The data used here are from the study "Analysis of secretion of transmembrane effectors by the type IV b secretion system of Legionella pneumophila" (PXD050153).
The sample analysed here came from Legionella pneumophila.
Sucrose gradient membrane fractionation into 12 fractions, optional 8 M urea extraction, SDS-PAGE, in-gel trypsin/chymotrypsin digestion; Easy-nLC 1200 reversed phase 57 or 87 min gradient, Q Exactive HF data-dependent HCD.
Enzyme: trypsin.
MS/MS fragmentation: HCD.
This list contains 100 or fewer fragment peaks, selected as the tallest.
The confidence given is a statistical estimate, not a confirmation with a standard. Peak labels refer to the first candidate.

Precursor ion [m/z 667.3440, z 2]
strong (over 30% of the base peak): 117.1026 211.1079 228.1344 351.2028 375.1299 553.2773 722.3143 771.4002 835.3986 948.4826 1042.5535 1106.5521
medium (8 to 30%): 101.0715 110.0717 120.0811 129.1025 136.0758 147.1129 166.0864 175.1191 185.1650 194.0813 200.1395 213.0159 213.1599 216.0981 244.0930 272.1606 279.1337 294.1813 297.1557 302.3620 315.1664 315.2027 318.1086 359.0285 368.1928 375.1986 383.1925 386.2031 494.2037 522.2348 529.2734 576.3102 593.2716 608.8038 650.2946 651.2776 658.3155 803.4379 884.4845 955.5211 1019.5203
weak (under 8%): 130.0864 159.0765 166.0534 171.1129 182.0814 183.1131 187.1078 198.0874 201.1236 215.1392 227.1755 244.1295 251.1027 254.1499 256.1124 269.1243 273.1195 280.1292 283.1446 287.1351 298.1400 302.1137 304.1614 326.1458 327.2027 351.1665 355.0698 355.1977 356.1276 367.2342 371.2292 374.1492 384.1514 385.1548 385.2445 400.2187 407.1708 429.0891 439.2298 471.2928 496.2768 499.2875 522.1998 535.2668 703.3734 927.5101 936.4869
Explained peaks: y1 at 175.1191 | y2 at 304.1614 | y3 at 375.1986 | y4 at 522.2348 | y5 at 593.2716 | y6 at 722.3143 | y7 at 835.3986 | y8 at 948.4826 | y9 at 1019.5203 | y10 at 1106.5521 | b2 at 228.1344 | b3 at 315.1664 | b4 at 386.2031 | b5 at 499.2875 | y2-NH3 at 287.1351 | y5-CH4SO at 529.2734 | y6-CH4SO at 658.3155 | y7-CH4SO at 771.4002 | y8-CH4SO at 884.4845 | y9-CH4SO at 955.5211 | y10-CH4SO at 1042.5535 | y11-H2O^2 at 608.8038 | b2-NH3 at 211.1079 | b3-H2O at 297.1557 | b3-NH3 at 298.1400 | b4-H2O at 368.1928 | a2 at 200.1395 | a5 at 471.2928 | int SAL-H2O at 254.1499 | int SAL at 272.1606 | int SALL at 385.2445 | int QSAL at 400.2187 | Q immonium at 101.0715
Peptide call: VQSALLEAM(ox)AER
Assignment confidence: 0.99
Mods: oxidation on M9
Monoisotopic mass: 1332.6708 Da
Error: +2.0 ppm
Cleavages seen: 10 of 11
Order not shown by the fragments: V1-Q2